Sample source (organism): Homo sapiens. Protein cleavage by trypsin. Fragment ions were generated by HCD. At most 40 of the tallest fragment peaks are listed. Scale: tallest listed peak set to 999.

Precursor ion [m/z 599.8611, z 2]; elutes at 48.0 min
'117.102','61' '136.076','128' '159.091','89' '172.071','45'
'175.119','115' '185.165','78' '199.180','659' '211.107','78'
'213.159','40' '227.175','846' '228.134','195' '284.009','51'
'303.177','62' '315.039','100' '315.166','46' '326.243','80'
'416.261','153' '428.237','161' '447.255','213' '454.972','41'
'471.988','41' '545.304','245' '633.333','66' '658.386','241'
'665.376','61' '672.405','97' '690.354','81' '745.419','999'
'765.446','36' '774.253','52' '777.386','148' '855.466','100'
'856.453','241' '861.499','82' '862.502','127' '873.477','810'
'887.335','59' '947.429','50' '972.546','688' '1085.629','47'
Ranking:
- LLVQSIELQR [0.99]
Chemical formula: C53H95N15O16
Precursor error: -0.4 ppm
Explained intensity: 78%
Bonds covered: 9 of 9
Source protein: Vam6/Vps39-like protein (VPS39, Q96JC1)
Organism: Homo sapiens
Observed mass: 1197.708 Da
Stretches of unproven order: none
Marked peaks: y1 at 175.12, internal LV-CO at 185.17, a2 at 199.18, internal LV at 213.16, b2 at 227.18, internal VQ at 228.13, y2 at 303.18, internal VQS at 315.17, b3 at 326.24, y3 at 416.26, y7-H2O++ at 428.24, y4 at 545.30, y5 at 658.39, y6 at 745.42, b7-H2O at 765.45, y7-H2O at 855.47, y7-NH3 at 856.45, y7 at 873.48, y8 at 972.55, y9 at 1085.63